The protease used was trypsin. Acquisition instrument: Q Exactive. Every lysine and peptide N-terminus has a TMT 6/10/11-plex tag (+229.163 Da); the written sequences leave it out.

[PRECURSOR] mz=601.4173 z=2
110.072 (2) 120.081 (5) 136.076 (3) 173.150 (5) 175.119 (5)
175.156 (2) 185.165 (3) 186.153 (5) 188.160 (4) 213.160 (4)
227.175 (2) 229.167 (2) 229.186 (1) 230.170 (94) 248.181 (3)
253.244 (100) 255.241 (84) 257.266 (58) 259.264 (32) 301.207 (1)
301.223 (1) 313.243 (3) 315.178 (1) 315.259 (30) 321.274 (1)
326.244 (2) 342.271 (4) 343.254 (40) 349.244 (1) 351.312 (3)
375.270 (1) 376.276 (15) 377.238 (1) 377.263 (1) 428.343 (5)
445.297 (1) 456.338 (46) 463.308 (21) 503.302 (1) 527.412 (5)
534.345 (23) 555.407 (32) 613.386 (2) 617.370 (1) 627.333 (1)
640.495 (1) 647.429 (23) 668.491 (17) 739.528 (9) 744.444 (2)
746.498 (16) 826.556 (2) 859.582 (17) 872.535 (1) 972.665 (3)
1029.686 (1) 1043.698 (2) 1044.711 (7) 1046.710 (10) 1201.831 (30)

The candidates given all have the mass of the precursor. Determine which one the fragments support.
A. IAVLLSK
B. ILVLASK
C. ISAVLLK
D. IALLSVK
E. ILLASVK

B, which is ILVLASK. Matched b and y fragment ions: 6 for A, 12 for B, 4 for C, 4 for D and 6 for E.

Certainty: firm
Peak identities:
230.170  intact tag
456.338  b2
343.254  b1
555.407  b3
315.259  a1
1201.831  parent
534.345  y3
647.429  y4
463.308  y2
668.491  b4
859.582  y6
746.498  y5
376.276  y1
739.528  b5
428.343  a2
527.412  a3
326.244  internal LVL
826.556  b6
640.495  a4
445.297  y2-H2O